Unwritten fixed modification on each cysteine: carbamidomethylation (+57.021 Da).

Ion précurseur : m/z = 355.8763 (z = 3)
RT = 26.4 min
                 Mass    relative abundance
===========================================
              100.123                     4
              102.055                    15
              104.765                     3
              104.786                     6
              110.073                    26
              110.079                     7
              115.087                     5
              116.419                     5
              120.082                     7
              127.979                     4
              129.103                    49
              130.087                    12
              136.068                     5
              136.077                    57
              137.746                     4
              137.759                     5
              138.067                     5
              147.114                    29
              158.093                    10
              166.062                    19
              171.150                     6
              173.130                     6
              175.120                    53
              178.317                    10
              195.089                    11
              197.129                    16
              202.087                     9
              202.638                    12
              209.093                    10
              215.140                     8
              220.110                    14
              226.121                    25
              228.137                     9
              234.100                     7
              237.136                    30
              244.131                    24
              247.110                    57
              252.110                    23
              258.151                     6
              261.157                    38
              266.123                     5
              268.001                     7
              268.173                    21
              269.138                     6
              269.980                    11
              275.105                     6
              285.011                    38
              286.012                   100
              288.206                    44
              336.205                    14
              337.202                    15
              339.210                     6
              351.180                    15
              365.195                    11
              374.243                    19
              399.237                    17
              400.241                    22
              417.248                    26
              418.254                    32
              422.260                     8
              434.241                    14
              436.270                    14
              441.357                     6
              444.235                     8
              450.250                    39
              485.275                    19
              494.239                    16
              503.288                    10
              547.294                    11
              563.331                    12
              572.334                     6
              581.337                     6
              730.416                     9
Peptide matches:
  VVHGGIELNK: 99%
Modified residues: none | Calculated mass: 1064.5978 Da | Precursor error: +8.6 ppm | Intensity explained: 33% | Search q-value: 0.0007
Ion assignments:
- 147.11: y1
- 261.16: y2
- 374.24: y3
- 503.29: y4
- 337.20: y6++
- 730.42: y7
- 434.24: y8++
- 336.21: b3
- 450.25: b5
- 563.33: b6
- 129.10: y1-H2O
- 130.09: y1-NH3
- 244.13: y2-NH3
- 485.28: y4-H2O
- 171.15: a2
- 228.14: internal GGI
- 252.11: internal HGG
- 351.18: internal VHGG
- 365.20: internal HGGI
- 102.06: Imm-E
- 110.07: Imm-H

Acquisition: Proteolysis was carried out with trypsin. These are HCD spectra acquired on Orbitrap Fusion Lumos.